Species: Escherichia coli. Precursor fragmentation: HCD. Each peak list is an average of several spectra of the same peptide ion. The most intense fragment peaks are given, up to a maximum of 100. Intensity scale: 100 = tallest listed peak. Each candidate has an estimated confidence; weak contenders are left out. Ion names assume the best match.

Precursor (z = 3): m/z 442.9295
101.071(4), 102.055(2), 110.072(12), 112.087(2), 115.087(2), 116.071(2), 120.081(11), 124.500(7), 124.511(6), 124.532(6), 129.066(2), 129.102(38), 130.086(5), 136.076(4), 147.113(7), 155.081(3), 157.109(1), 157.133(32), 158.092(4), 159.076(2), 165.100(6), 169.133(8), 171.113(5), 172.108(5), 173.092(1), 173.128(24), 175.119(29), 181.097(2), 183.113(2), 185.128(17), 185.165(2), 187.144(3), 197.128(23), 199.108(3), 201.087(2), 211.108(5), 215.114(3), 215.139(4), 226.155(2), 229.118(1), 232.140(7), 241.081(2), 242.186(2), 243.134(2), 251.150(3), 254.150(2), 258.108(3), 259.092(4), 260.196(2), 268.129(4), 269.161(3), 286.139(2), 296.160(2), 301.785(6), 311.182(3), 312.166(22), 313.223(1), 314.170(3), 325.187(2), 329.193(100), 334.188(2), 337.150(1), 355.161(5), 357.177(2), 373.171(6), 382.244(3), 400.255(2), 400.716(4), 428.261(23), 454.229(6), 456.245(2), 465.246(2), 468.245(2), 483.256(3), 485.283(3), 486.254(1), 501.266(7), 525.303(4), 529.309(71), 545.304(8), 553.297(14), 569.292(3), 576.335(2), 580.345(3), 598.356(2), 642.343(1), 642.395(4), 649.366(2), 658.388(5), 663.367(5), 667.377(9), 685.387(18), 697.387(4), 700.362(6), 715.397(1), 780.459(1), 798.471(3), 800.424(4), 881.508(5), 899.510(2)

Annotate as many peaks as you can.
ion	m/z
y1	175.119
y2	232.140
y3	329.193
y3²⁺	165.100
y4	428.261
y5	529.309
y6	642.395
b2	185.128
b3	313.223
b6	598.356
b7	685.387
b8	798.471
b9	899.510
y1-H2O	157.109
y1-NH3	158.092
y2-NH3	215.114
y3-H2O	311.182
y3-NH3	312.166
b4-NH3²⁺	197.128
b6-H2O	580.345
b7-H2O	667.377
b7-H2O²⁺	334.188
b8-H2O	780.459
b9-H2O	881.508
a2	157.133
int. PG	155.081
int. PT-CO	171.113
int. PT-H2O	181.097
int. IT-CO	187.144
int. PT	199.108
int. IT	215.139
int. KP	226.155
int. LK	242.186
int. VPG	254.150
int. PTS-H2O	268.129
int. PTS	286.139
int. PTSS	373.171
int. PTSSI	486.254
immonium R-NH3	112.087

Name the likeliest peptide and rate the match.
ALKPTSSITVPGR (99%)